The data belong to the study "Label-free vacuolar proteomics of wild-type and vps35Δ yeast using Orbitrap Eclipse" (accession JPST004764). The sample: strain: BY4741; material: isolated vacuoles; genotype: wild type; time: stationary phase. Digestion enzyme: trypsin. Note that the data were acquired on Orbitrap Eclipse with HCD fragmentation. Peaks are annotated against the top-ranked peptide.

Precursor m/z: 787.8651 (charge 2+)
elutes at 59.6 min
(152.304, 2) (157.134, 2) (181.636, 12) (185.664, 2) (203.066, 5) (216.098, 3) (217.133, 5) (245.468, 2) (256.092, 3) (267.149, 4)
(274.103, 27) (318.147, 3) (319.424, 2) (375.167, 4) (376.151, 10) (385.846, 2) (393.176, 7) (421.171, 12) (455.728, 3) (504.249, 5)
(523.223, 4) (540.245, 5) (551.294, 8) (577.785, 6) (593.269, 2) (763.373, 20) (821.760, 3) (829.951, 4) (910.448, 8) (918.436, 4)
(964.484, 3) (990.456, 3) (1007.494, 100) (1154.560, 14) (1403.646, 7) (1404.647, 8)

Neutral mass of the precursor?
By the relation M = (m/z − 1.00728) × 2, M is 1573.716 Da.

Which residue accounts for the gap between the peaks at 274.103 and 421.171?
The difference is 147.068, which corresponds to phenylalanine (F), residue mass 147.068.

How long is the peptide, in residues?
Residues: 13.

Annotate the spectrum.
551.29: y4+
763.37: y6+ +PD
910.45: y7+ +F
455.73: y7++
1007.49: y8+ +P
504.25: y8++
1154.56: y9+ +F
577.79: y9++
203.07: b2+ +SD
274.10: b3+ +A
421.17: b4+ +F
256.09: b3-H2O+
393.18: a4+

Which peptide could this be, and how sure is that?
#1 SDAFFPFPDNVYR (prob. 99%)

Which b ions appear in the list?
b2, b3 and b4.